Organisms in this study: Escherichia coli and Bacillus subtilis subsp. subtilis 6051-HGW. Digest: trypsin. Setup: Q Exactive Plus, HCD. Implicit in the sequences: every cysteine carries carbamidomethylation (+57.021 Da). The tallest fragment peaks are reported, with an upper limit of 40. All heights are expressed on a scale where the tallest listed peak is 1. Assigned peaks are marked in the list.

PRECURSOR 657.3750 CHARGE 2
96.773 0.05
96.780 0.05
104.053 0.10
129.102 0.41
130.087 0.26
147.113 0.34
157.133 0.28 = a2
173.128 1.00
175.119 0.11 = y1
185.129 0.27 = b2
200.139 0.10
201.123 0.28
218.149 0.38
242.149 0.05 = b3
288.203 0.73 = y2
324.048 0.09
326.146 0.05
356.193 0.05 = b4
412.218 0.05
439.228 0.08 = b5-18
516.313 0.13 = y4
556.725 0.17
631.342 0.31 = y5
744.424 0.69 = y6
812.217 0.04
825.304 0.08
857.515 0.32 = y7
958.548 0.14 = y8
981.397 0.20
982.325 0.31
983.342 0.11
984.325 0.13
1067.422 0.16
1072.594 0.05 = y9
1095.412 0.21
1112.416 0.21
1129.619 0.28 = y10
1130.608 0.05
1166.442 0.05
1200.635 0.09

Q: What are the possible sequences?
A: LAGNTLLDLDIR
Confidence in the match: 99%

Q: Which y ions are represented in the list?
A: y1, y2, y4, y5, y6, y7, y8, y9 and y10.

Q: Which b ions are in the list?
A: b2, b3 and b4.